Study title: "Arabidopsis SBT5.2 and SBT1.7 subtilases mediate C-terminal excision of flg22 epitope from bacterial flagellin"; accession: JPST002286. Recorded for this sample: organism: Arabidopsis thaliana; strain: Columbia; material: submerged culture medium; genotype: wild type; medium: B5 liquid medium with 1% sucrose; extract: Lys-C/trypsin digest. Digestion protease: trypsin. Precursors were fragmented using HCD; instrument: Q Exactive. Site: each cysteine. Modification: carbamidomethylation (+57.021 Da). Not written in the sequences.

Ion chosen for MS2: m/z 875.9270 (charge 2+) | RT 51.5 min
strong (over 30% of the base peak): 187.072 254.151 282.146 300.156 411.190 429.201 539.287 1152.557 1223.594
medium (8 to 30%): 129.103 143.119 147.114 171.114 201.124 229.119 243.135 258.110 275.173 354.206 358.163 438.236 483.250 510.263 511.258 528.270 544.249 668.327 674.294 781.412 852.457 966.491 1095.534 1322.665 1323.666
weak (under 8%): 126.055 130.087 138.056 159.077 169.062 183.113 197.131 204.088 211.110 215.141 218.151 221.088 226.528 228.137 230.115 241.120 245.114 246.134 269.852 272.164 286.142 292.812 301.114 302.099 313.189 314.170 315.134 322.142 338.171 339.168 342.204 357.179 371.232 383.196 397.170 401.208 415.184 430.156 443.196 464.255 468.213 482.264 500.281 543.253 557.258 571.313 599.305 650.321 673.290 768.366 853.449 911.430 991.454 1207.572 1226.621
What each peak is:
* 1223.594 = y12
* 1152.557 = y11
* 411.190 = b4-H2O
* 300.156 = b3
* 539.287 = y5
* 187.072 = b2
* 282.146 = b3-H2O
* 429.201 = b4
* 1323.666 = y13 13C
* 1322.665 = y13
* 966.491 = y9
* 243.135 = int. IE
* 668.327 = y6
* 781.412 = y7
* 438.236 = y4
* 275.173 = y3
* 171.114 = int. GI
* 258.110 = int. AGE
* 1095.534 = y10
* 510.263 = b5-H2O
* 229.119 = int. EV
* 143.119 = int. GI-CO
* 129.103 = y1-H2O
* 852.457 = y8
* 528.270 = b5
* 201.124 = y2-NH3
* 147.114 = y1
* 571.313 = a6
* 401.208 = a4
* 357.179 = int. EVAG
* 342.204 = int. IEV
* 272.164 = a3
* 650.321 = y6-H2O
* 169.062 = b2-H2O
* 211.110 = int. EV-H2O
* 215.141 = int. IE-CO
* 301.114 = int. GEN
* 599.305 = b6
* 228.137 = int. VAG
* 322.142 = int. TYG
* 315.134 = int. ENA
* 159.077 = a2
* 314.170 = int. ALE
* 218.151 = y2
* 130.087 = y1-NH3
Top hit: EGIEVAGENALETYGAK
Estimated confidence: very strong, 99%
Not ruled out: -
Modifications: none
Calculated mass: 1749.8421 Da
Mass error: -1.5 ppm
Backbone bonds with an ion: 15 of 16
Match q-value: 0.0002
Observed mass: 1749.839 Da
Order not shown by the fragments: E1-G2